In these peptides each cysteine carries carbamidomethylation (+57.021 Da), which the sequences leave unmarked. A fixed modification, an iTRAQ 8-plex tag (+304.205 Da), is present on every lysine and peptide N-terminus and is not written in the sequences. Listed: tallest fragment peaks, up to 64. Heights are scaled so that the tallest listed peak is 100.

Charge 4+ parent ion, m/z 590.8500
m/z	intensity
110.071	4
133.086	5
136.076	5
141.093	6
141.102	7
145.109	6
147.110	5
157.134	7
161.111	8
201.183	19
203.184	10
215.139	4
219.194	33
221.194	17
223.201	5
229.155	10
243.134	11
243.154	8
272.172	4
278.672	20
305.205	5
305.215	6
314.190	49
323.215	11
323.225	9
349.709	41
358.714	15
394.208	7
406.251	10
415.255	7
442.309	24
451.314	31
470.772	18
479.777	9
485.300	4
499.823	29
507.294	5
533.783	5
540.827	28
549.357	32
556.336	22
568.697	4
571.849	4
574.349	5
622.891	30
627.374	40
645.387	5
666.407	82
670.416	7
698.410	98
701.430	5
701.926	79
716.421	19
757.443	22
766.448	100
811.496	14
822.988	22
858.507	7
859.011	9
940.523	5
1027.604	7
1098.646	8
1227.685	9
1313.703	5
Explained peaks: 451.314 is y1 +K, 442.309 is y2 2+ +K, 499.823 is y3 2+ +D, 549.357 is y4 2+ +V, 622.891 is y5 2+ +F, 666.407 is y6 2+ +S, 701.926 is y7 2+ +A, 766.448 is y8 2+ +E, 822.988 is y9 2+ +I, 858.507 is y10 2+ +A, 574.349 is b3 +TPA, 645.387 is b4 +A, 716.421 is b5 +A, 757.443 is y8-H2O 2+, 485.300 is b2-H2O, 556.336 is b3-H2O, 627.374 is b4-H2O, 698.410 is b5-H2O, 811.496 is b6-H2O, 215.139 is internal IE-CO, 243.134 is internal IE, 305.215 is whole tag, 859.011 is y10 2+ isotope
Peptide: TPAAAIEASFVDKK, probability 99%
Mods: only the fixed ones; Molecular formula: C86[13C]21H178N25[15N]3O30; Backbone bonds with an ion: 11 of 13; Precursor neutral mass: 2359.371 Da

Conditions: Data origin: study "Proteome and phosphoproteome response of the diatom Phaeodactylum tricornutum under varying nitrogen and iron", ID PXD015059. Organism: Phaeodactylum tricornutum. Experimental condition: material: cells; fraction: fraction 1. The experiment used LTQ Orbitrap Velos as its mass spectrometer.